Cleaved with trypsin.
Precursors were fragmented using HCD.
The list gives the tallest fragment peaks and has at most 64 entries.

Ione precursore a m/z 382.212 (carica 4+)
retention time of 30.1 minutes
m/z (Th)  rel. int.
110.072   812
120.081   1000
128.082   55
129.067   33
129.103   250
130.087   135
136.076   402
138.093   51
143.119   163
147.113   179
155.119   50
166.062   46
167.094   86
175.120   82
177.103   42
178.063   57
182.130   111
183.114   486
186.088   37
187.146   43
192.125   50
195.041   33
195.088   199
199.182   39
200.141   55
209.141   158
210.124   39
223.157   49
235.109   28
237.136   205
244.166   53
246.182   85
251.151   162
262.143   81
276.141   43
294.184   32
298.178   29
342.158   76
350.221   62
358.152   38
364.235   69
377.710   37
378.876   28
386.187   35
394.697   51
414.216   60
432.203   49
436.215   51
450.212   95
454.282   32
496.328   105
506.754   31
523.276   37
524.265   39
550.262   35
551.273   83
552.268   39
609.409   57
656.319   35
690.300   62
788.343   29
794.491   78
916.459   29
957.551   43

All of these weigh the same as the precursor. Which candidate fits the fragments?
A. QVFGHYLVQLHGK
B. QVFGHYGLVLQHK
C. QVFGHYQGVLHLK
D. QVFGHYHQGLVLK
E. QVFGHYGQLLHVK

E (QVFGHYGQLLHVK).

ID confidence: near certain, 99%
What each peak is: {"110.072": "imm. H", "120.081": "imm. F", "129.103": "y1-H2O", "130.087": "y1-NH3", "136.076": "imm. Y", "147.113": "y1", "167.094": "GH-CO internal", "186.088": "GQ internal", "192.125": "y3^2+", "195.088": "GH internal", "200.141": "a2", "209.141": "HV-CO internal", "210.124": "b2-H2O", "223.157": "LH-CO internal", "237.136": "HV internal", "246.182": "y2", "251.151": "LH internal", "276.141": "b5-H2O^2+", "342.158": "FGH internal", "350.221": "LHV internal", "358.152": "GHY internal", "364.235": "LLH internal", "377.710": "parent-H2O^4+", "386.187": "b7-H2O^2+", "414.216": "b4-H2O", "450.212": "b8-H2O^2+", "496.328": "y4", "506.754": "b9-H2O^2+", "551.273": "b5-H2O", "609.409": "y5", "794.491": "y7", "957.551": "y8"}